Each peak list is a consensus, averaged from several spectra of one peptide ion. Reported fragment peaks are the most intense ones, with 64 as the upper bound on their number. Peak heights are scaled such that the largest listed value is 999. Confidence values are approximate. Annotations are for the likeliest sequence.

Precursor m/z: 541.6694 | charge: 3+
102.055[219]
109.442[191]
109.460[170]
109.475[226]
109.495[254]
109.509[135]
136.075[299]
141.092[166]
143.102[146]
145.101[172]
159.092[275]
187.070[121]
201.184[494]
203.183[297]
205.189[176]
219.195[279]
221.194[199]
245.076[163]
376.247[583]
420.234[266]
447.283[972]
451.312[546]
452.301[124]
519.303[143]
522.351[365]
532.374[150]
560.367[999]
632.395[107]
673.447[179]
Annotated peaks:
- 451.312: y1
- 522.351: y2
- 376.247: b1
- 447.283: b2
- 560.367: b3
- 673.447: b4
- 532.374: a3
- 187.070: int(AD)
- 245.076: int(DE)
- 102.055: imm. E
First choice: [iTRAQ8plex]-AALIADEIAK[iTRAQ8plex]
Estimated probability: 99%
Chemical formula: C59[13C]14H127N17[15N]2O21
Explained intensity: 51%
Bond coverage: 6 of 9
Taxon: Arabidopsis thaliana
Stretches of unproven order: A5-I8

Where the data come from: Origin (species): Arabidopsis thaliana. The fragments were produced by HCD.